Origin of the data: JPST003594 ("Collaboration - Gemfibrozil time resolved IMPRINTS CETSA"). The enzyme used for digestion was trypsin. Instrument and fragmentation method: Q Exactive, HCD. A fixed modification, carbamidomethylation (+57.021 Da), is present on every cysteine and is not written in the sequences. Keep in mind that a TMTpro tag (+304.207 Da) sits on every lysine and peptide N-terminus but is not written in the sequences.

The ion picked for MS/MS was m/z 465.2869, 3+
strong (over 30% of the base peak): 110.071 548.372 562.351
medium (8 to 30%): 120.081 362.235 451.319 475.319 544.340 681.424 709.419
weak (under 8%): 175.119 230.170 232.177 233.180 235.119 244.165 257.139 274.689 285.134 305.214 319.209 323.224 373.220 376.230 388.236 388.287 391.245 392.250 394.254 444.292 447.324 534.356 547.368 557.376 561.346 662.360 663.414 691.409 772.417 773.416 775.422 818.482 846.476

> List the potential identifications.
GLSFHPK, probability 99%

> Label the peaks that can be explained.
110.071  immonium H
120.081  immonium F
235.119  HP internal
257.139  FH-28 internal
274.689  y2^2+
285.134  FH internal
305.214  tag ion
362.235  b1
447.324  a2
451.319  y1
475.319  b2
534.356  a3
544.340  b3-18
548.372  y2
562.351  b3
681.424  a4
691.409  b4-18
709.419  b4
818.482  a5
846.476  b5

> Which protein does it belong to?
Coatomer subunit alpha (COPA, P53621), residues 14 to 20.

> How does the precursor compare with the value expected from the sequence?
Theory gives m/z 465.2864; the error is then +1.0 ppm.

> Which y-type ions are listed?
y1 and y2.